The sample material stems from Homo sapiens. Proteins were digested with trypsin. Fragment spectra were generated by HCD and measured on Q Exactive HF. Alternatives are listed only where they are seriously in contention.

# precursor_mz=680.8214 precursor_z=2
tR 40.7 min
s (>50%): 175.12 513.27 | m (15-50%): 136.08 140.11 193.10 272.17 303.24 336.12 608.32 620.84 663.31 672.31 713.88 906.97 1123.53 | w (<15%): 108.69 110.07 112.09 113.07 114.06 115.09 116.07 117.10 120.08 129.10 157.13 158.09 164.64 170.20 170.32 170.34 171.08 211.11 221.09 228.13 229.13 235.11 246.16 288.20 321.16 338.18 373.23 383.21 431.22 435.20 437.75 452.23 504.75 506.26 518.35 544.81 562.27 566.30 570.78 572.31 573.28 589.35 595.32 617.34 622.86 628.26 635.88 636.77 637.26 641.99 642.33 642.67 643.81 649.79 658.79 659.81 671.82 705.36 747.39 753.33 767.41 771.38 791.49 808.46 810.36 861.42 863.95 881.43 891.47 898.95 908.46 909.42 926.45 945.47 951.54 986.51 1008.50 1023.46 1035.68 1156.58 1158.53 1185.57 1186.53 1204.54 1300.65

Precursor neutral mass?
With 1.00728 as the proton mass, (m/z − 1.00728) × 2 = 1359.628 Da.

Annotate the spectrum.
175.12  y1
338.18  y2
452.23  y3
608.32  y5
513.27  y8(2+)
570.78  y9(2+)
221.09  b2
336.12  b3
753.33  b6
810.36  b7
909.42  b8
1023.46  b9
1186.53  b10
158.09  y1-NH3
321.16  y2-NH3
435.20  y3-NH3
747.39  y6-NH3
861.42  y7-NH3
431.22  y7-NH3(2+)
1008.50  y8-NH3
504.75  y8-NH3(2+)
1123.53  y9-NH3
562.27  y9-NH3(2+)
193.10  a2
881.43  a8
1158.53  a10
671.82  precursor-H2O(2+)
672.31  precursor-NH3(2+)
112.09  R-NH3 immonium
120.08  F immonium
136.08  Y immonium

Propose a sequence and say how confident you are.
GYDFNRGVNYR (0.99)

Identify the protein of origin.
Deoxyhypusine synthase (DHPS, P49366), residues 33 to 43.

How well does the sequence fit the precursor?
theoretical_mz=680.8233; error=-2.8 ppm.